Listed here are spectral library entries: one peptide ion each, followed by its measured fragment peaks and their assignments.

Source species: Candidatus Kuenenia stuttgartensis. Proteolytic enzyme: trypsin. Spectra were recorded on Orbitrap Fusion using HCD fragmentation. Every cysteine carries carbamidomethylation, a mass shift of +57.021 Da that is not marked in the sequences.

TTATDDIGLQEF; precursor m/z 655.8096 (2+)
<peaks>
120.081(531) (imm. F),
129.103(63),
130.087(102),
130.197(52),
130.238(55),
130.285(51),
136.062(81),
138.459(54),
138.505(53),
138.552(53),
143.119(154) (IG-CO internal),
144.049(84),
147.534(52),
147.575(55),
147.635(53),
147.864(74),
157.098(62),
157.535(53),
157.576(51),
157.580(53),
157.642(57),
157.647(51),
157.684(64),
160.044(153),
166.087(943) (y(1)),
168.629(52),
168.634(53),
168.749(51),
171.114(153) (IG internal),
173.093(57) (TA internal),
175.109(157) (a(2)),
176.021(138),
178.054(575),
180.887(52),
180.892(56),
183.150(62),
185.093(184) (b(2)-H2O),
186.125(115),
194.031(64),
194.503(51),
194.538(62),
194.674(57),
201.125(79) (DI-CO internal),
203.104(198) (b(2)),
209.749(54),
209.789(62),
210.027(260),
212.042(73),
214.120(56),
226.905(54),
229.120(78) (DI internal),
230.115(90) (QE-CO internal),
231.114(294),
240.099(101) (QE-H2O internal),
241.083(158),
242.151(117) (LQ internal),
246.092(66),
256.130(189) (b(3)-H2O),
256.203(55),
258.110(358) (QE internal),
262.058(62),
277.120(999) (y(2)-H2O),
284.198(64) (IGL internal),
295.131(99) (y(2)),
299.173(170) (GLQ internal),
332.111(109) (TDD internal),
357.179(55) (b(4)-H2O),
375.189(61) (b(4)),
388.153(61),
403.148(157) (ATDD internal),
405.179(304) (y(3)-H2O),
406.163(60) (y(3)-NH3),
423.189(100) (y(3)),
428.216(109) (GLQE internal),
438.128(81),
486.185(77),
488.237(58),
504.196(69),
516.232(84),
535.181(53),
564.276(85),
569.222(103),
573.253(55),
587.234(223) (b(6)-H2O),
599.269(77),
605.244(227) (b(6)),
635.314(88),
645.411(363),
682.307(120),
690.333(56) (a(7)),
700.318(149) (b(7)-H2O),
718.329(77) (b(7)),
739.330(202),
757.340(321) (b(8)-H2O),
775.351(338) (b(8)),
852.415(83),
855.548(68),
870.425(99) (b(9)-H2O),
888.435(72) (b(9)),
967.525(56)
</peaks>
Confidence: high, 99%